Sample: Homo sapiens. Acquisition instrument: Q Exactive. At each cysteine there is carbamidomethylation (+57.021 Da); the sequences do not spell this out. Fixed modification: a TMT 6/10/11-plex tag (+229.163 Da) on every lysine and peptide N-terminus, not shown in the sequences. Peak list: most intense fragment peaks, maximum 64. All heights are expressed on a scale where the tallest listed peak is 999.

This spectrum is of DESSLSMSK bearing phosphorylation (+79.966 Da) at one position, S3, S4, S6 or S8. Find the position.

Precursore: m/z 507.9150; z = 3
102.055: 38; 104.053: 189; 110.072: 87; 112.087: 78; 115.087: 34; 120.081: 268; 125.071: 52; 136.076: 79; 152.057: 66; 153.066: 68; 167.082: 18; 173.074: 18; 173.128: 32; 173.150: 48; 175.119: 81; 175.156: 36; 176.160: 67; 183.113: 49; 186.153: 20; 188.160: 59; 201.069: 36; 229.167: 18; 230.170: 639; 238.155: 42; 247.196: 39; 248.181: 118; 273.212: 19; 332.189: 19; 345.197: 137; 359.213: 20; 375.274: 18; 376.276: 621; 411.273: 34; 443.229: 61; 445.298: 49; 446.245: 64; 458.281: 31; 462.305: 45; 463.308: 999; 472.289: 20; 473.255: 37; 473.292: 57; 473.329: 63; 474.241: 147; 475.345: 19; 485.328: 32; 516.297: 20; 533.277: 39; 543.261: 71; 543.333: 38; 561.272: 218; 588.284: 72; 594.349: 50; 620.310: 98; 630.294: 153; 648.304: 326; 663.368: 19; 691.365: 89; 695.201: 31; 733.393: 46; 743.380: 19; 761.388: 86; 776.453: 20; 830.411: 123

b4 at 648.304 and b5 at 761.388 can be explained by S6 but not by S4. The site that agrees with y2 at 463.308 and y3 at 594.349 is S6 and not S8. S6 accounts for b3 at 561.272, b4 at 648.304 and b5 at 761.388, which S3 cannot do. Answer: S6 (DESSLS[Phospho]MSK).

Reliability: almost certain, 99%
Interpreted peaks:
imm. E: 102.055
imm. M: 104.053
whole tag: 230.170
y4-H3PO4++: 332.189
b1: 345.197
y1: 376.276
y2-H2O: 445.298
a2: 446.245
y2: 463.308
b2: 474.241
a3: 533.277
b3-H2O: 543.261
b3: 561.272
y3: 594.349
a4: 620.310
b4-H2O: 630.294
b4: 648.304
y4-H3PO4: 663.368
a5: 733.393
b5-H2O: 743.380
b5: 761.388
y5-H3PO4: 776.453
b6-H3PO4: 830.411